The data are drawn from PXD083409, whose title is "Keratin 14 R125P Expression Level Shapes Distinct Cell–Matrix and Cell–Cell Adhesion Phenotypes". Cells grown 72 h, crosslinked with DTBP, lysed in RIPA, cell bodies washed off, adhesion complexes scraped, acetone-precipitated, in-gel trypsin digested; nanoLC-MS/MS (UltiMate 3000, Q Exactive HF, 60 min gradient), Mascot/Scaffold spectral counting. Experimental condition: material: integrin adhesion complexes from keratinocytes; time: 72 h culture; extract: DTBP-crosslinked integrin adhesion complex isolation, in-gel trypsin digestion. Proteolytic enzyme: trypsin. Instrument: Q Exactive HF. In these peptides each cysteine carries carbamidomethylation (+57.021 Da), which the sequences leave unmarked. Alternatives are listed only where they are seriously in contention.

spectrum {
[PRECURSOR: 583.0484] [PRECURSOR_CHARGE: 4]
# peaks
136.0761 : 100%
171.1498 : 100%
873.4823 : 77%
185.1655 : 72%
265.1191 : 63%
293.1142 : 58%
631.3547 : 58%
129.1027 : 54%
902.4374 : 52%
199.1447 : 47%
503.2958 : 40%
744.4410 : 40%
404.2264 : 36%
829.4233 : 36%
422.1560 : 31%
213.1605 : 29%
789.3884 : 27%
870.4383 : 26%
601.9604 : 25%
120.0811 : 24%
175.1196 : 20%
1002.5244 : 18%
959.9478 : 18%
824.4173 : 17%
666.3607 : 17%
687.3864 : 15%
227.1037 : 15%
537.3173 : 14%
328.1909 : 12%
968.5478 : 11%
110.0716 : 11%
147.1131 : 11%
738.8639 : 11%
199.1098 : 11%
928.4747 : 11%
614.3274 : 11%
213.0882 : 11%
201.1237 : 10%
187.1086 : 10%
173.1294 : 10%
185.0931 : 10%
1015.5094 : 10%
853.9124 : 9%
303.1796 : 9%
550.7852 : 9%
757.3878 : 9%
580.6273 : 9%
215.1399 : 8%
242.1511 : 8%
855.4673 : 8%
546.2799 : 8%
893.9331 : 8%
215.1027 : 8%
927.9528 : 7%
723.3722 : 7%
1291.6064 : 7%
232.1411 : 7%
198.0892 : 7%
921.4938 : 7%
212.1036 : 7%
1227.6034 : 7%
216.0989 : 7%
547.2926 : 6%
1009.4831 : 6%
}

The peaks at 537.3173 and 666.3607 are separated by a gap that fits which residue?
The spacing comes out at 129.0434. That corresponds to glutamate (E), residue mass 129.0426.

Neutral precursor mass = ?
The m/z less the proton mass (1.00728), all multiplied by 4, is 2328.164 Da.

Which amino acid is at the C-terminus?
Lysine, written K.

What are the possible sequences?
{"VVIVDPETGKEM[+15.9949]SVYEAYRK": "99%"}

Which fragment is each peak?
y1-H2O	129.1027
imm(Y)	136.0761
y1	147.1131
a2	171.1498
b2	199.1447
y4	537.3173
y15³⁺	601.9604
y5	666.3607
y12²⁺	738.8639
y13-CH4SO²⁺	757.3878
y13²⁺	789.3884
y6	829.4233
y14²⁺	853.9124
y15-CH4SO²⁺	870.4383
y15-NH3²⁺	893.9331
y15²⁺	902.4374
y16-CH4SO²⁺	927.9528
y16²⁺	959.9478
y17²⁺	1009.4831
y10-CH4SO	1227.6034
y10	1291.6064

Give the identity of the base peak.
You are looking at imm(Y) at m/z 136.0761, which corresponds to the immonium ion of tyrosine.

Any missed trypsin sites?
Missed cleavage count: 2; located after K10 and R19.